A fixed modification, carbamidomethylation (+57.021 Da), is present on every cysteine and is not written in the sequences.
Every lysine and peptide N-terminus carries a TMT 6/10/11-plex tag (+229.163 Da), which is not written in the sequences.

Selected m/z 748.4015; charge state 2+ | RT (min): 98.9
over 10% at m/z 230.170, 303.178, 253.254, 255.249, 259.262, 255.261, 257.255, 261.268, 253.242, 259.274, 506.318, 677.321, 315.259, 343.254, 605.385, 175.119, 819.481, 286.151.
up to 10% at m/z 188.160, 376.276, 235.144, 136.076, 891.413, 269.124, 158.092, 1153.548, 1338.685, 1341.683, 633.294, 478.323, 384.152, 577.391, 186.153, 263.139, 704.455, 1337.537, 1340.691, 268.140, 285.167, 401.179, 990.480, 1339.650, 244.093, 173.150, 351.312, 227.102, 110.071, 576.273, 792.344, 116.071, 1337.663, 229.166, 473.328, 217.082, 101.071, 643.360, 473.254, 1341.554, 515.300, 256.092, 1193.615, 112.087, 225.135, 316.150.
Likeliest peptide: IYVVDTGTDQR
ID confidence: near certain, 99%
Alternatives: n/a
Modified residues: only the fixed ones
Elemental formula: C62[13C]4H107N16[15N]O22
Theoretical neutral mass: 1494.7881 Da
Error: +0.2 ppm
Bonds covered: 8 of 10
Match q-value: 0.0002
Order not shown by the fragments: G7-D9
Ion assignments:
230.17,intact tag
303.18,y2
506.32,b2
677.32,y6
315.26,a1
343.25,b1
605.39,b3
175.12,y1
819.48,b5
286.15,y2-NH3
136.08,immonium Y
891.41,y8
158.09,y1-NH3
1153.55,y10
478.32,a2
577.39,a3
704.46,b4
285.17,y2-H2O
401.18,y3-NH3
990.48,y9
576.27,y5
792.34,y7
101.07,immonium Q
1193.62,b9
112.09,immonium R-NH3
316.15,VDT internal

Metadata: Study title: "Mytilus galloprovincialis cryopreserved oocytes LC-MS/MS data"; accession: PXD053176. In terms of species, the sample is from Mytilus galloprovincialis. The sample: material: oocytes; multiplexed conditions: seawater control, DMSO 1.5 M, ethylene glycol 1.5 M, each cryoprotectant with flash freezing or monitored slow freezing; fraction: 3. Protease: trypsin. Instrument: LTQ Orbitrap Elite.